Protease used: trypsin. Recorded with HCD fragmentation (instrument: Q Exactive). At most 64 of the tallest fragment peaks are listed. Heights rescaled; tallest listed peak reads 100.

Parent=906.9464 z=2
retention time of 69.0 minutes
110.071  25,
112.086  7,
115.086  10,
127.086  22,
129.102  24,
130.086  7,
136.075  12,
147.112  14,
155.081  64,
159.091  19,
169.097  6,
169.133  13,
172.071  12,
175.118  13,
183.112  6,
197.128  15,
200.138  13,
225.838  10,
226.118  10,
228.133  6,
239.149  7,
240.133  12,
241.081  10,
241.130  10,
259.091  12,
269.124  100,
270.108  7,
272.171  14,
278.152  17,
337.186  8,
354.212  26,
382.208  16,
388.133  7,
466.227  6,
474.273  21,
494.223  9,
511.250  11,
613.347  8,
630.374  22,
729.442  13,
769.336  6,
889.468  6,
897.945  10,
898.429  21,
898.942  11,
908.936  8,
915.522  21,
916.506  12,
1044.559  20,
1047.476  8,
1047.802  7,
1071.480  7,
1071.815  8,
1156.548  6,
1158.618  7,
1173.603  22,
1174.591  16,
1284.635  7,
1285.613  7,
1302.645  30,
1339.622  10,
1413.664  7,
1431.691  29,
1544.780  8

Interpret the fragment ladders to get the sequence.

The precursor ion at m/z 906.9464 carries charge 2+, so its neutral mass is 1811.878 Da.

From a start of water plus a proton (19.018), the y ions read from the C-terminal end:
y1 147.112: +128.094 = K
y2 278.152: +131.040 = M
y4 474.273: +196.121 = maybe P + V; order not shown
y5 630.374: +156.101 = R
y6 729.442: +99.068 = V
y7 915.522: +186.080 = W
y8 1044.559: +129.037 = E
y9 1173.603: +129.044 = E
y10 1302.645: +129.042 = E
y11 1431.691: +129.046 = E
y12 1544.780: +113.089 = L/I
Step from the final y ion to the whole peptide (MH+): 268.11 = maybe H + M; order not shown

Take a proton (1.007) as the start and read the b series from the N-terminus:
b2 155.081: +154.074 = maybe G + P; order not shown
b3 269.124: +114.043 = N
b4 382.208: +113.084 = L/I
b5 511.250: +129.042 = E
b7 769.336: +258.086 = a gap consistent with E + E
b 1339.622: +570.286 = a gap (residues unknown)

That gives <gap 154.074>NLEEEEWVR<gap 196.121>MK; these steps do not settle the rest. Mass does not tell L from I, so L stands for either.

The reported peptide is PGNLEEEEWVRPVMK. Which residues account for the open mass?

PG accounts for the 154.074 gap (calc. 154.074).
PV accounts for the 196.121 gap (calc. 196.121).
Its calculated mass is 1811.888 Da, and the precursor gives 1811.878.

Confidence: 99%
Fragment assignments: imm R-NH3 112.09; a2 127.09; y1-H2O 129.10; y1-NH3 130.09; y1 147.11; b2 155.08; imm W 159.09; internal PV-CO 169.13; internal GN 172.07; internal PV 197.13; internal NL-CO 200.14; internal NL 228.13; internal EE-H2O 241.08; a3 241.13; internal EE 259.09; b3 269.12; y2 278.15; a4 354.21; b4 382.21; internal EEE 388.13; y4 474.27; b5-NH3 494.22; b5 511.25; y5-NH3 613.35; y5 630.37; y6 729.44; b7 769.34; prec-H2O++ 897.95; prec-NH3++ 898.43; y7 915.52; y8 1044.56; y9 1173.60; y10-H2O 1284.64; y10-NH3 1285.61; y10 1302.65; b11 1339.62; y11 1431.69; y12 1544.78